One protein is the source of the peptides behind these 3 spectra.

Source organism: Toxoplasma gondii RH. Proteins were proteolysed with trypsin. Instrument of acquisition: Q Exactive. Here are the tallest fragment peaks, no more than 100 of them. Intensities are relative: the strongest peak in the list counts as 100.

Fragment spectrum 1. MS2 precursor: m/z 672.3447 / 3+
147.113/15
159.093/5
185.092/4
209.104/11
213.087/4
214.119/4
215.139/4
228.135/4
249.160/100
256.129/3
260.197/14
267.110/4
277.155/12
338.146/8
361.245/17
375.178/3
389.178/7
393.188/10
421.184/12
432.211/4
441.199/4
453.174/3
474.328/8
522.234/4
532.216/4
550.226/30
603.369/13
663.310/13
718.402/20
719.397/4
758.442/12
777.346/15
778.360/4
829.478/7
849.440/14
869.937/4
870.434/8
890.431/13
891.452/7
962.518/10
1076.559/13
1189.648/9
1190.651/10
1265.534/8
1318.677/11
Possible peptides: {"YLPDAHEINLMDELTLK": 0.99}
Assigned peaks: 147.113: y1+ +K | 260.197: y2+ +L | 361.245: y3+ +T | 474.328: y4+ +L | 603.369: y5+ +E | 718.402: y6+ +D | 849.440: y7+ +M | 962.518: y8+ +L | 1076.559: y9+ +N | 1189.648: y10+ +I | 1318.677: y11+ +E | 869.937: y15++ | 277.155: b2+ +YL | 249.160: a2+ | 185.092: int PD-CO | 209.104: int AH | 213.087: int PD | 215.139: int LT | 228.135: int IN | 267.110: int HE | 338.146: int AHE | 421.184: int PDAH | 453.174: int DAHE | 550.226: int PDAHE | 663.310: int PDAHEI | 870.434: y15++ 13C | 1190.651: y10+ 13C

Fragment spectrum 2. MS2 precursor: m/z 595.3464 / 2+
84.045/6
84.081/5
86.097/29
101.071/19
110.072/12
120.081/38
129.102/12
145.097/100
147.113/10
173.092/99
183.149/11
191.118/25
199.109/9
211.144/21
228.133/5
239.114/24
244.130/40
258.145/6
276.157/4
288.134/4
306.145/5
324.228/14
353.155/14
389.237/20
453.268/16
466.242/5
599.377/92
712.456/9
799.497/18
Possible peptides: {"TAAFSIPLLEK": 0.99}
Assigned peaks: 147.113: y1+ +K | 276.157: y2+ +E | 389.237: y3+ +L | 599.377: y5+ +PL | 712.456: y6+ +I | 799.497: y7+ +S | 173.092: b2+ +TA | 244.130: b3+ +A | 129.102: y1-H2O+ | 258.145: y2-H2O+ | 145.097: a2+ | 183.149: int IP-CO | 211.144: int IP | 288.134: int AFS-H2O | 306.145: int AFS | 324.228: int IPL | 453.268: int PLLE | 84.045: immonium E-H2O | 84.081: immonium K-NH3 | 86.097: immonium L/I | 120.081: immonium F

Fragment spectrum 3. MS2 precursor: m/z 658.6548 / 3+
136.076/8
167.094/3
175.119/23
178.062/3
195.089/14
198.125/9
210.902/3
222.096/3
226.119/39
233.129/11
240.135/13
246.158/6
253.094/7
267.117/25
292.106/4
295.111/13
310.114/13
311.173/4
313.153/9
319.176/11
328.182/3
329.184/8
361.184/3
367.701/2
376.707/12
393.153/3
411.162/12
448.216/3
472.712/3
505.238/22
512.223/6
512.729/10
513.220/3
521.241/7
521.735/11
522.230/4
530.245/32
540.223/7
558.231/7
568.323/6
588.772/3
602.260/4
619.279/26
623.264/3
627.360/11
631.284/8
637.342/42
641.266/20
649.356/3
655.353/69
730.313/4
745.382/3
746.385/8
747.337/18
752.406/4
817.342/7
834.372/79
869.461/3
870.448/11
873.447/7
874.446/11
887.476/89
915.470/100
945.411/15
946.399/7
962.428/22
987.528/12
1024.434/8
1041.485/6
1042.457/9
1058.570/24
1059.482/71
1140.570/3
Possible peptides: {"RPGLSGSPYPQSQNGSGER": 0.99}
Assigned peaks: 175.119: y1+ +R | 361.184: y3+ +GE | 448.216: y4+ +S | 505.238: y5+ +G | 619.279: y6+ +N | 747.337: y7+ +Q | 834.372: y8+ +S | 962.428: y9+ +Q | 1059.482: y10+ +P | 530.245: y10++ | 568.323: b6+ | 655.353: b7+ +S | 328.182: b7++ | 752.406: b8+ +P | 376.707: b8++ | 915.470: b9+ +Y | 730.313: y7-NH3+ | 817.342: y8-NH3+ | 945.411: y9-NH3+ | 472.712: y9-H2O++ | 1042.457: y10-NH3+ | 521.241: y10-H2O++ | 521.735: y10-NH3++ | 637.342: b7-H2O+ | 319.176: b7-H2O++ | 367.701: b8-H2O++ | 627.360: a7+ | 887.476: a9+ | 198.125: int PQ-CO | 226.119: int PQ | 313.153: int PQS | 136.076: immonium Y

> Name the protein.
RNA helicase (BN1205_097040, B6K8Y9).

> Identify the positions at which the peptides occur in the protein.
RPGLSGSPYPQSQNGSGER (9-27), TAAFSIPLLEK (153-163), YLPDAHEINLMDELTLK (296-312).

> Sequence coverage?
Coverage 10% (47/475 residues).